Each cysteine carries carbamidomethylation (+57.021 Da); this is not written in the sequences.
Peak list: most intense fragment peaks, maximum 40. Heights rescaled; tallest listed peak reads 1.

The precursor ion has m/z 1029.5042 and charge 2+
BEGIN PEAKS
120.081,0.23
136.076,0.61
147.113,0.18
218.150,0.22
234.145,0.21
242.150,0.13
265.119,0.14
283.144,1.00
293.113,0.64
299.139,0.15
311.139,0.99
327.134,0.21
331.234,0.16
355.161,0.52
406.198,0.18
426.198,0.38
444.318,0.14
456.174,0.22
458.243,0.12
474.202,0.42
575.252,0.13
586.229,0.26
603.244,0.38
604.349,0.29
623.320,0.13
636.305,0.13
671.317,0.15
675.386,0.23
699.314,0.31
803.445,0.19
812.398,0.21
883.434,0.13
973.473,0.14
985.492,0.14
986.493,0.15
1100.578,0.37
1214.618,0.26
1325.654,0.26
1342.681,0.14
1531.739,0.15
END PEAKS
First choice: FYYEIQNAPEQACLLAK, near certain
Modifications: only the fixed ones
Share of listed intensity explained: 86%
Organism: Homo sapiens
Precursor neutral mass: 2056.994 Da
Order taken from the database: F1-Y2, A8-E10
Interpreted peaks:
- Imm-F, 120.081
- Imm-Y, 136.076
- y1, 147.113
- y2, 218.150
- int IQ, 242.150
- int YE-CO, 265.119
- a2, 283.144
- int YE, 293.113
- int YY-CO, 299.139
- b2, 311.139
- int YY, 327.134
- y3, 331.234
- int PEQ, 355.161
- int YEI, 406.198
- int APEQ, 426.198
- y4, 444.318
- int YYE, 456.174
- int ACLL, 458.243
- b3, 474.202
- a4, 575.252
- int PEQAC, 586.229
- b4, 603.244
- y5, 604.349
- y6, 675.386
- int PEQACL, 699.314
- y7, 803.445
- y10, 1100.578
- y11, 1214.618
- y12-NH3, 1325.654
- y12, 1342.681

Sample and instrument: Taxonomy: Homo sapiens. Conditions of this sample: clinical group: histologically normal; time: adult; material: monocytes; extract: basic reversed-phase peptide fractionation; method: basic reversed-phase fractionation, LTQ Orbitrap Elite; fraction: 24. Fragment ions were generated by HCD.